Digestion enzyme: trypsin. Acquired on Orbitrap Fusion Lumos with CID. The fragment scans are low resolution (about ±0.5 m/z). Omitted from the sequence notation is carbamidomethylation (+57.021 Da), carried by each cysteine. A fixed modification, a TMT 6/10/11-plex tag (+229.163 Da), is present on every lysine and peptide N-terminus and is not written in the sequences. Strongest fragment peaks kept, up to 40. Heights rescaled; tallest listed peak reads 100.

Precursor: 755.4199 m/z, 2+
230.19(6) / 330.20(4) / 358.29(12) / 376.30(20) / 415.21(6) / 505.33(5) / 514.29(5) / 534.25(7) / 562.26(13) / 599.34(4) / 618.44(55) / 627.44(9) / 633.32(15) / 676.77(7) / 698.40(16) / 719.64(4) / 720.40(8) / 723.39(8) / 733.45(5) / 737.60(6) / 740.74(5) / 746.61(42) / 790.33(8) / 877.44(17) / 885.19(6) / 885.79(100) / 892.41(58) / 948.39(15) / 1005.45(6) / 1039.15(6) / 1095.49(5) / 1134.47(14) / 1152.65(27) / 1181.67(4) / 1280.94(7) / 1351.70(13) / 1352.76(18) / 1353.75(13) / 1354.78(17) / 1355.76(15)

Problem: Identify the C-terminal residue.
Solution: Lysine, K.

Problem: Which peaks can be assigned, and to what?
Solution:
m/z 376.30: y1+
m/z 505.33: y2+
m/z 618.44: y3+
m/z 733.45: y4+
m/z 790.33: y5+
m/z 877.44: y6+
m/z 948.39: y7+
m/z 1095.49: y8+
m/z 1152.65: y9+
m/z 358.29: b1+
m/z 415.21: b2+
m/z 562.26: b3+
m/z 633.32: b4+
m/z 720.40: b5+
m/z 892.41: b7+
m/z 1005.45: b8+
m/z 1134.47: b9+
m/z 330.20: a1+
m/z 534.25: a3+
m/z 746.61: precursor-H2O++

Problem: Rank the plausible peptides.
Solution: QGFASGDLEK (0.99)